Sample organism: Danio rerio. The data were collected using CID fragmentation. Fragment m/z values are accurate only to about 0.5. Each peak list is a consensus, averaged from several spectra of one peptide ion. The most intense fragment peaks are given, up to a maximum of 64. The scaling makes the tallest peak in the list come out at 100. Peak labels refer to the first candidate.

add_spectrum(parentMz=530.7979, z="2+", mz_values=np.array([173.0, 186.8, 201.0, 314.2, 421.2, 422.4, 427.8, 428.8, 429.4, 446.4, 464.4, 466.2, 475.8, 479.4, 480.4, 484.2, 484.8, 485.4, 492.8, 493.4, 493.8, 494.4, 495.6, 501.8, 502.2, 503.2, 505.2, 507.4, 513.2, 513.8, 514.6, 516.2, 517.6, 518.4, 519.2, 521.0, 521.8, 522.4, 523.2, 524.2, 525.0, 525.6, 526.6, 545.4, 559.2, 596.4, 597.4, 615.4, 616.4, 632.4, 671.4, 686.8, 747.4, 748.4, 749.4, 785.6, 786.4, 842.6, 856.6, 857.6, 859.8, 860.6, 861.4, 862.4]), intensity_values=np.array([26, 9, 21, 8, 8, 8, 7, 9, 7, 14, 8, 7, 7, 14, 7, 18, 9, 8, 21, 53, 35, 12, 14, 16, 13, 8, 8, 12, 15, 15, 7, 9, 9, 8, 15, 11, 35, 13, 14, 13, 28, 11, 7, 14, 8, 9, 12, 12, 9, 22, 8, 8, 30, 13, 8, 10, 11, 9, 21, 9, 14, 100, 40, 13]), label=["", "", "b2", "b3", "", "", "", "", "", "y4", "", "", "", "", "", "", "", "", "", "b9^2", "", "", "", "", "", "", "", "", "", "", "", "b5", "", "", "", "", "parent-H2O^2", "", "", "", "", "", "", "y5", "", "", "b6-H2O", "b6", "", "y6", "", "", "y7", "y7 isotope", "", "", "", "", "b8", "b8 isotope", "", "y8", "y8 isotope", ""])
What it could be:
#1 TVLDSVKLEG (confidence 0.99)
Modified residues: none
Matched intensity: 42%
Bond coverage: 7 of 9
Order taken from the database: T1-V2, K7-L8